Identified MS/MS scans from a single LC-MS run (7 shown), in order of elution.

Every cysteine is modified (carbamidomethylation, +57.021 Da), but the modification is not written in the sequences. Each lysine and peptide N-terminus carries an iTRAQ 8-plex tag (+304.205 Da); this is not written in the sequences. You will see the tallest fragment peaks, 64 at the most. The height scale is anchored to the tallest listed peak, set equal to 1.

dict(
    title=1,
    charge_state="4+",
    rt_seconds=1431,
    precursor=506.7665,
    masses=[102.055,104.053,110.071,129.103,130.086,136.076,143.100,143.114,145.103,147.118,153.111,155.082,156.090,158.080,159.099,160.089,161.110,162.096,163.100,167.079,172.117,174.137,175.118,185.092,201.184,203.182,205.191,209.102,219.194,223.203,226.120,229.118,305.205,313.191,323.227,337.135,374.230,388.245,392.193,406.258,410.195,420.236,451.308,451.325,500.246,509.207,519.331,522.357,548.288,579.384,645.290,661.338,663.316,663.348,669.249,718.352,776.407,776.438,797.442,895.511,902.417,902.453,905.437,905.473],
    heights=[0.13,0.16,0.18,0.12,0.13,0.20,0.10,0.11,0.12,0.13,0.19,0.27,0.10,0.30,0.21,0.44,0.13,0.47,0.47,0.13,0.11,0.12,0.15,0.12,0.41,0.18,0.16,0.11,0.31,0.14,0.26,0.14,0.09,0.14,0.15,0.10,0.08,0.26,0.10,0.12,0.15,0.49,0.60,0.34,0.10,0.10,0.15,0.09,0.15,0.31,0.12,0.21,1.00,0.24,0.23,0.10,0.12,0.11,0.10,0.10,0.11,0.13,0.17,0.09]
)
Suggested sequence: DQDLEPGAPSMGAK
Estimated confidence: very high, 99%
Monoisotopic mass: 2023.0506 Da | Precursor error: -6.7 ppm | Bonds covered: 9 of 13 | Neutral mass: 2023.037 Da | Stretches of unproven order: P6-P9, S10-M11
Identified fragments: 102.055 (imm E); 104.053 (imm M); 420.236 (b1); 451.325 (y1); 522.357 (y2); 548.288 (b2); 579.384 (y3); 663.316 (b3); 776.407 (b4); 797.442 (y5); 905.437 (b5)

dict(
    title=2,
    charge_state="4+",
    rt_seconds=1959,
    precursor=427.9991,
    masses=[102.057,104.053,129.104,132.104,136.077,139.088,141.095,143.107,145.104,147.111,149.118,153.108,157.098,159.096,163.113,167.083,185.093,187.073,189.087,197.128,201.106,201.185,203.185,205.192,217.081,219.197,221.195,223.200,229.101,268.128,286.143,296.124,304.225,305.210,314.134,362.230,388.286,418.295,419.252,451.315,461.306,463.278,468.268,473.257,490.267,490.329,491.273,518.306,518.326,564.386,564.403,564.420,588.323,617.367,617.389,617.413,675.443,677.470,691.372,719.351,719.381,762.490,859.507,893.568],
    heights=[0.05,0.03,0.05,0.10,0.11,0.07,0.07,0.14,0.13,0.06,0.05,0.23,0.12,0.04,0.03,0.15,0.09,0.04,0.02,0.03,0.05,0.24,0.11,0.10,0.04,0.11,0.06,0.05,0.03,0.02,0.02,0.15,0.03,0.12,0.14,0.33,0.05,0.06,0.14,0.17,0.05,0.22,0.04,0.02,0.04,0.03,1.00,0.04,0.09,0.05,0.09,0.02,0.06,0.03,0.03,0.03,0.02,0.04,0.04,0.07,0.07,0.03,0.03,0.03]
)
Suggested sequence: GEPMPSELKL
Estimated confidence: very high, 99%
Monoisotopic mass: 1707.9691 Da | Precursor error: -1.0 ppm | Bonds covered: 7 of 9 | Neutral mass: 1707.967 Da | Stretches of unproven order: S6-L8
Identified fragments: 102.057 (imm E); 104.053 (imm M); 132.104 (y1); 296.124 (int(PSE-H2O)); 314.134 (int(PSE)); 362.230 (b1); 463.278 (a2); 473.257 (b2-H2O); 491.273 (b2); 564.403 (y2); 588.323 (b3); 691.372 (a4); 719.381 (b4); 893.568 (y5)

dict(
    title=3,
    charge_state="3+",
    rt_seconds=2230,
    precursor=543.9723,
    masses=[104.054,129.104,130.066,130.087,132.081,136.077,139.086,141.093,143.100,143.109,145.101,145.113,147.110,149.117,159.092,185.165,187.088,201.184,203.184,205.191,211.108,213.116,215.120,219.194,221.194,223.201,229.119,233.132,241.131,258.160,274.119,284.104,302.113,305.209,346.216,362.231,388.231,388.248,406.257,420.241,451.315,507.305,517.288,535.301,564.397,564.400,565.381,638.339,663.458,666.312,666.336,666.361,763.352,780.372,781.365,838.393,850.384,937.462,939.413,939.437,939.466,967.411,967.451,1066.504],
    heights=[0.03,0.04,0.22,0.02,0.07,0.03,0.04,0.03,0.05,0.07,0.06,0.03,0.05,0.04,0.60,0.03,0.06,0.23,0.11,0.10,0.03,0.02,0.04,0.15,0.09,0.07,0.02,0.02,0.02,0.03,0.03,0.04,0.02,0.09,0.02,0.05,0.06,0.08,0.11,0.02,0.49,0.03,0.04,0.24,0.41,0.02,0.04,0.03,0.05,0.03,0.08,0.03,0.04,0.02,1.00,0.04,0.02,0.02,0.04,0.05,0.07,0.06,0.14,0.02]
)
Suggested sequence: TEMDWVLK
Estimated confidence: very high, 99%
Monoisotopic mass: 1628.9057 Da | Precursor error: -6.5 ppm | Bonds covered: 7 of 7 | Neutral mass: 1628.895 Da | Stretches of unproven order: none
Identified fragments: 104.054 (imm M); 159.092 (imm W); 302.113 (int(DW)); 305.209 (whole tag); 406.257 (b1); 451.315 (y1); 507.305 (a2); 517.288 (b2-H2O); 535.301 (b2); 564.400 (y2); 638.339 (a3); 663.458 (y3); 666.336 (b3); 763.352 (b4-H2O); 781.365 (b4); 967.451 (b5); 1066.504 (b6)

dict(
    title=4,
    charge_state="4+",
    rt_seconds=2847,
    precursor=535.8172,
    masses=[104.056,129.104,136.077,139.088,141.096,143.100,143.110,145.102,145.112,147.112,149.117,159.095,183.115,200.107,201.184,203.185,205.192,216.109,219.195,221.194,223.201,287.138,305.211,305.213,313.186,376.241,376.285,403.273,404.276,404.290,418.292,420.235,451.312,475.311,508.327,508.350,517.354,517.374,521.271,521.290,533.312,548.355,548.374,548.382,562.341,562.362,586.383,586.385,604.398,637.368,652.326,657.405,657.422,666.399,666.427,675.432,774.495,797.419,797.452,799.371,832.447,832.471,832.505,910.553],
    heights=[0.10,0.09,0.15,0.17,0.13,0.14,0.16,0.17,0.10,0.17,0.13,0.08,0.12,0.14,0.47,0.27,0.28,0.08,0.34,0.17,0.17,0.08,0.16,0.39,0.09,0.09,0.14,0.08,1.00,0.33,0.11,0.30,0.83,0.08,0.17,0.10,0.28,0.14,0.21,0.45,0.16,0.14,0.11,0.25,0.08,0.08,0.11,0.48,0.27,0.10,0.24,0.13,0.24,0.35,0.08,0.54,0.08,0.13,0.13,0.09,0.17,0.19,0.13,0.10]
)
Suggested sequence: VLSAVGSAQLLMSQK
Estimated confidence: very high, 99%
Monoisotopic mass: 2139.2547 Da | Precursor error: -7.0 ppm | Bonds covered: 8 of 14 | Neutral mass: 2139.240 Da | Stretches of unproven order: G6-L11, S13-Q14
Identified fragments: 104.056 (imm M); 305.211 (whole tag); 313.186 (int(AQL)); 376.285 (a1); 404.276 (b1); 451.312 (y1); 517.374 (b2); 562.341 (y2-NH3); 586.385 (b3-H2O); 604.398 (b3); 657.422 (b4-H2O); 666.399 (y3); 675.432 (b4); 774.495 (b5); 797.452 (y4)

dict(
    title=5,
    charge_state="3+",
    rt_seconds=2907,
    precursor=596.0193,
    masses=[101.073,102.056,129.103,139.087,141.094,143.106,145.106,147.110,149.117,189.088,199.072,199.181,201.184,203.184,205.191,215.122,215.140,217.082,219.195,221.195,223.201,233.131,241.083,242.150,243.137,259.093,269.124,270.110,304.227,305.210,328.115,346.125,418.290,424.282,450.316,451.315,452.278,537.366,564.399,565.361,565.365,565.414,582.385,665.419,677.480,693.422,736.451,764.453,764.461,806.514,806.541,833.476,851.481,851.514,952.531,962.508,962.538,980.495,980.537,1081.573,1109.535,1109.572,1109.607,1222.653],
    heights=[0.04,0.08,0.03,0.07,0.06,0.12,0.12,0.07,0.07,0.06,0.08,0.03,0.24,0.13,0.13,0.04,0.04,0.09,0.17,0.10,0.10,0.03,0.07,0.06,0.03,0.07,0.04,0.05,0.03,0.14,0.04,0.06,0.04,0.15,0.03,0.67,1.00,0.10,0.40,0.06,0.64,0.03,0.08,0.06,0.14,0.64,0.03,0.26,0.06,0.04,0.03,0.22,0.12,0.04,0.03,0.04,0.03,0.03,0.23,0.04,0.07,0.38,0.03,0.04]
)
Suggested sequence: FLQASEELLK
Estimated confidence: very high, 99%
Monoisotopic mass: 1785.0498 Da | Precursor error: -7.7 ppm | Bonds covered: 9 of 9 | Neutral mass: 1785.036 Da | Stretches of unproven order: none
Identified fragments: 189.088 (int(SE-CO)); 199.072 (int(SE-H2O)); 217.082 (int(SE)); 242.150 (int(LQ)); 259.093 (int(EE)); 305.210 (whole tag); 328.115 (int(SEE-H2O)); 346.125 (int(SEE)); 424.282 (a1); 451.315 (y1); 452.278 (b1); 537.366 (a2); 564.399 (y2); 565.365 (b2); 665.419 (a3); 677.480 (y3); 693.422 (b3); 764.461 (b4); 806.514 (y4); 833.476 (b5-H2O); 851.481 (b5); 952.531 (a6); 962.538 (b6-H2O); 980.537 (b6); 1081.573 (a7); 1109.572 (b7); 1222.653 (b8)

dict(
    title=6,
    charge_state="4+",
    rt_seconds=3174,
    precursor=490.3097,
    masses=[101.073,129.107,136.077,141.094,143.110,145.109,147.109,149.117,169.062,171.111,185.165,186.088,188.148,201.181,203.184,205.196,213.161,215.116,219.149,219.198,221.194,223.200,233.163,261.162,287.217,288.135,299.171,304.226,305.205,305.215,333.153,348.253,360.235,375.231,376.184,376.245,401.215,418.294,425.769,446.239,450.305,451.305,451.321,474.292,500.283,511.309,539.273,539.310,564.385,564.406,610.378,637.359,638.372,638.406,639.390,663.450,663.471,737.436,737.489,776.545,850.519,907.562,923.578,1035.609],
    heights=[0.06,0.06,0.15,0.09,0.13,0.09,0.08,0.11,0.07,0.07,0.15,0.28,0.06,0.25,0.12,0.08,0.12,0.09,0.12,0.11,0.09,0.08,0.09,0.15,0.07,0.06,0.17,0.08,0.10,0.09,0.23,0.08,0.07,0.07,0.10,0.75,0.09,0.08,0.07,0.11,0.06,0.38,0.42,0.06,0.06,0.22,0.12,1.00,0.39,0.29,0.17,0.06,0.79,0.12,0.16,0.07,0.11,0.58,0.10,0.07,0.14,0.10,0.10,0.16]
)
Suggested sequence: AYVVLGQFLVLK
Estimated confidence: very high, 99%
Monoisotopic mass: 1957.2226 Da | Precursor error: -6.6 ppm | Bonds covered: 11 of 11 | Neutral mass: 1957.210 Da | Stretches of unproven order: none
Identified fragments: 136.077 (imm Y); 171.111 (int(LG)); 186.088 (int(GQ)); 299.171 (int(LGQ)); 333.153 (int(GQF)); 348.253 (a1); 376.245 (b1); 446.239 (int(LGQF)); 451.321 (y1); 511.309 (a2); 539.310 (b2); 564.406 (y2); 610.378 (a3); 638.372 (b3); 663.471 (y3); 737.436 (b4); 776.545 (y4); 850.519 (b5); 907.562 (b6); 1035.609 (b7)

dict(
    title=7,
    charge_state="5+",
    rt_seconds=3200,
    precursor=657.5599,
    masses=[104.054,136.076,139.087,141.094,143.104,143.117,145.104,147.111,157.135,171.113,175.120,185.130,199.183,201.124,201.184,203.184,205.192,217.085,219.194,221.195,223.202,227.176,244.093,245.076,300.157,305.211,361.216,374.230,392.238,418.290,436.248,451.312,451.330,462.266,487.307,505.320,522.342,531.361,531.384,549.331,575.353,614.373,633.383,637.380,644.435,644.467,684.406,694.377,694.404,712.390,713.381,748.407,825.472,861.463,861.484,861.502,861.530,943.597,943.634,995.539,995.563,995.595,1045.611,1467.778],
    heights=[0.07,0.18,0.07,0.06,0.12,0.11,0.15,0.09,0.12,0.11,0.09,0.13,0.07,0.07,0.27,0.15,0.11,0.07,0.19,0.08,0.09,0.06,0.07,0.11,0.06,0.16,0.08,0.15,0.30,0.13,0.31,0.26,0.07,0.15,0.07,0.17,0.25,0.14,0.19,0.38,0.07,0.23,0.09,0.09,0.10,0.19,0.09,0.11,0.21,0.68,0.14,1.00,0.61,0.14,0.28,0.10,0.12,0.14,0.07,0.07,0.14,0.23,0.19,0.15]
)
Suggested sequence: SLQDIIAILGMDELSEEDKLTVSR
Estimated confidence: high, 90%
Monoisotopic mass: 3282.7842 Da | Precursor error: -6.4 ppm | Bonds covered: 11 of 23 | Neutral mass: 3282.763 Da | Stretches of unproven order: I6-A7, I8-L14, S15-K19, V22-S23
Identified fragments: 104.054 (imm M); 175.120 (y1); 305.211 (whole tag); 361.216 (y3); 392.238 (b1); 462.266 (y4); 487.307 (b2-H2O); 505.320 (b2); 575.353 (y5); 633.383 (b3); 748.407 (b4); 861.502 (b5); 1045.611 (b7); 1467.778 (y10)

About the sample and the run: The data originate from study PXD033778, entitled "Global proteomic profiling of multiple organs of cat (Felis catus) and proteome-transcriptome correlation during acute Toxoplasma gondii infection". Source species: Felis catus. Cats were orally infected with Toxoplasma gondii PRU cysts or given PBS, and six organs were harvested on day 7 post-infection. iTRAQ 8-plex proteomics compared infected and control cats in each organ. Sample conditions: time: 7 days post-infection. The protease used was trypsin. Instrument: TripleTOF 5600.